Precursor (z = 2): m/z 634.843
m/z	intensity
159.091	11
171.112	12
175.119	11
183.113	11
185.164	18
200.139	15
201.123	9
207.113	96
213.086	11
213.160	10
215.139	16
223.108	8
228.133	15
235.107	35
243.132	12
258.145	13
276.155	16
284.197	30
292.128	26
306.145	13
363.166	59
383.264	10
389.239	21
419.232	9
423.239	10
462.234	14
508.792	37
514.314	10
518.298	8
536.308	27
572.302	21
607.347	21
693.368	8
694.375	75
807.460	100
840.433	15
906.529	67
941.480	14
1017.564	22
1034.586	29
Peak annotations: y2 +EK (276.155), y3 +L (389.239), y4 +F (536.308), y5 +A (607.347), y6 +S (694.375), y7 +L (807.460), y8 +V (906.529), y9 +Q (1034.586), b2 +AY (235.107), b3 +Q (363.166), b4 +V (462.234), y2-H2O (258.145), y4-H2O (518.298), y9-NH3 (1017.564), y9-H2O++ (508.792), a2 (207.113), internal LS-H2O (183.113), internal VL-CO (185.164), internal QV-CO (200.139), internal LS (201.123), internal VL (213.160), internal LE-CO (215.139), internal QV (228.133), internal LE (243.132), internal YQ (292.128), internal SAF (306.145)
Sequence: AYQVLSAFLEK
Conf.: 90%
PTMs: none; Matched intensity: 81%; Bonds covered: 8 of 10; Neutral mass: 1267.671 Da

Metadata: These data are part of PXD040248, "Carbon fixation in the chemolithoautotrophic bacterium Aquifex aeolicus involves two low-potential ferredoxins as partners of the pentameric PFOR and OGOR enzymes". The analysed material came from Aquifex aeolicus. The enzyme used for digestion was trypsin. Acquisition: HCD on Q Exactive.